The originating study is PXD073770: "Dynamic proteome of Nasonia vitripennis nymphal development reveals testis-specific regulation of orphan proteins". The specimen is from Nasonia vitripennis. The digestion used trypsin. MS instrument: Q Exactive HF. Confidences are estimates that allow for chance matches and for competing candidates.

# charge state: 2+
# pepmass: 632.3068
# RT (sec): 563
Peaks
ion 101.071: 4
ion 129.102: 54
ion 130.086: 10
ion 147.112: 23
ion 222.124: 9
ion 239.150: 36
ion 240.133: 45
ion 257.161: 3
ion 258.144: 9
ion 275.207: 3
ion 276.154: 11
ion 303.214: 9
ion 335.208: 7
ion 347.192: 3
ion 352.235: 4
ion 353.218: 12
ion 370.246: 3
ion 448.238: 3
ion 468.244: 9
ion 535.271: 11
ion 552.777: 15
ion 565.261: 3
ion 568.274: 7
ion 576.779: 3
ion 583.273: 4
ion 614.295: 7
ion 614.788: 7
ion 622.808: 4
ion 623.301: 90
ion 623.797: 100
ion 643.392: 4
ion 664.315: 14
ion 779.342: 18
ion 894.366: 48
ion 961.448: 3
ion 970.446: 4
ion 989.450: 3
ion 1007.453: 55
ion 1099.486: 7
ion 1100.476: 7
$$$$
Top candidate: QKIDDESTAEK
Conf.: 0.99
Modified residues: none; Formula: C51H86N14O23; Calculated mass: 1262.5990 Da; Error: +0.0 ppm; Matched intensity: 89%; Backbone bonds with an ion: 10 of 10; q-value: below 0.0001; Protein: Enolase-phosphatase E1 (A0A7M7Q3N3); Residues: 264-274; Precursor neutral mass: 1262.599 Da; Order not shown by the fragments: none
Fragment ions: 101.07 a1; 129.10 y1-H2O; 130.09 y1-NH3; 147.11 y1; 239.15 b2-H2O; 240.13 b2-NH3; 257.16 b2; 258.14 y2-H2O; 276.15 y2; 347.19 y3; 352.24 b3-H2O; 353.22 b3-NH3; 370.25 b3; 448.24 y4; 468.24 b4-NH3; 535.27 y5; 568.27 y10(2+); 583.27 b5-NH3; 623.30 p-H2O(2+); 623.80 p-NH3(2+); 664.32 y6; 779.34 y7; 894.37 y8; 970.45 b9-H2O; 989.45 y9-H2O; 1007.45 y9; 1099.49 b10-H2O; 1100.48 b10-NH3